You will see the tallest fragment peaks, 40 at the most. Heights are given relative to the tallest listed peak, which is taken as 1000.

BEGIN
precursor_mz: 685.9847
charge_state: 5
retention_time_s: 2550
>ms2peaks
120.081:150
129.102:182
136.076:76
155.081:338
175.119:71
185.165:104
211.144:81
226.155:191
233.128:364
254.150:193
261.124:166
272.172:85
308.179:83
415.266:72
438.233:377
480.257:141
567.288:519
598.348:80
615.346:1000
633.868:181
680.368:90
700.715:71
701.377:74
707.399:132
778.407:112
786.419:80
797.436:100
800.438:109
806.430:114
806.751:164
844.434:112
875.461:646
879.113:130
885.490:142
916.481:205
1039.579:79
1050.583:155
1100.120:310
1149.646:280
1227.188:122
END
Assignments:
y7	615.35
y7^2	308.18
y8	778.41
y9	875.46
y9^2	438.23
b4	415.27
b10^2	598.35
b11^2	633.87
b12^2	707.40
b19^2	1050.58
b19^3	700.72
b20^2	1100.12
b21^2	1149.65
y1-H2O	129.10
y17-NH3^2	797.44
int PG	155.08
int KP	226.16
int PY-CO	233.13
int VPG	254.15
int PY	261.12
F immonium	120.08
Y immonium	136.08
Putative peptide: KTGKPFFLYLAFPAPHGNLVVPGVPYPSGGGLK, highly likely
Molecular formula: C167H249N39O39
Precursor error: +5.0 ppm
Matched intensity: 68%
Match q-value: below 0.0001
Source protein: Sulfatase (Amuc_0451, B2UNH7)
Protein positions: 238-270
Order not shown by the fragments: K1-K4, P5-L10, P13-L19, P22-V24, P27-K33

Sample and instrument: The biological material was derived from Akkermansia muciniphila ATCC BAA-835. Conditions of this sample: strain: MucT (ATCC BAA-835); material: cells; medium: basal medium; treatment: vehicle control; time: 12 h. Digestion: trypsin. The mass spectrometer used was Orbitrap Exploris 480, with HCD as the fragmentation method.